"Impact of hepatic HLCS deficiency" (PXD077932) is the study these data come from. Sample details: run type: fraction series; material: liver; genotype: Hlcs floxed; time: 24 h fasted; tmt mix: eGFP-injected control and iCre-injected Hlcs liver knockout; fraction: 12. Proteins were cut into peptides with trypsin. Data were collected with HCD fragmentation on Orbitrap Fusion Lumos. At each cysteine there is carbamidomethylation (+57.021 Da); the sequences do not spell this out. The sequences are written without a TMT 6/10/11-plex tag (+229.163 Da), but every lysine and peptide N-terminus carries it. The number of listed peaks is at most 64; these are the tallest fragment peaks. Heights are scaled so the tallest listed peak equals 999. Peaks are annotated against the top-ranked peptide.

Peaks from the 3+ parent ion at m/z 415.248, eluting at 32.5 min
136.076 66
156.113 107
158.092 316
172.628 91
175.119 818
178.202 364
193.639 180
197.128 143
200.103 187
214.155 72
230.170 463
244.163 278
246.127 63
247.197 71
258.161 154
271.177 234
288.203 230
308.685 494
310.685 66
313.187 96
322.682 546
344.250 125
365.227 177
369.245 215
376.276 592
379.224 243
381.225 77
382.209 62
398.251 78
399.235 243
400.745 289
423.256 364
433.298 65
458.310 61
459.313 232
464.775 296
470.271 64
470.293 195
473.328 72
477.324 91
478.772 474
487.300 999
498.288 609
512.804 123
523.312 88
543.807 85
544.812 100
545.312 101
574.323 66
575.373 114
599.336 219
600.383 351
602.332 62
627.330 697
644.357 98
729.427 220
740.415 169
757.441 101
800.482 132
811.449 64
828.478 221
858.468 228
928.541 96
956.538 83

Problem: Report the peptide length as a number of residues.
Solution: Peptide length = 8 residues.

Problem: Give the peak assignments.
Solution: 175.119: y1 +R, 288.203: y2 +I, 487.300: y4 +AQ, 600.383: y5 +L, 729.427: y6 +E, 858.468: y7 +E, 193.639: b1++ +R, 258.161: b2++ +E, 644.357: b3 +E, 322.682: b3++, 757.441: b4 +L, 379.224: b4++, 828.478: b5 +A, 956.538: b6 +Q, 478.772: b6++, 158.092: y1-NH3, 271.177: y2-NH3, 398.251: y3-H2O, 399.235: y3-NH3, 470.271: y4-NH3, 498.288: b2-NH3, 627.330: b3-NH3, 740.415: b4-NH3, 811.449: b5-NH3, 800.482: a5, 928.541: a6, 200.103: AQ internal, 313.187: LAQ internal, 230.170: whole tag

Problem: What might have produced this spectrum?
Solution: REELAQIR (prob. 99%)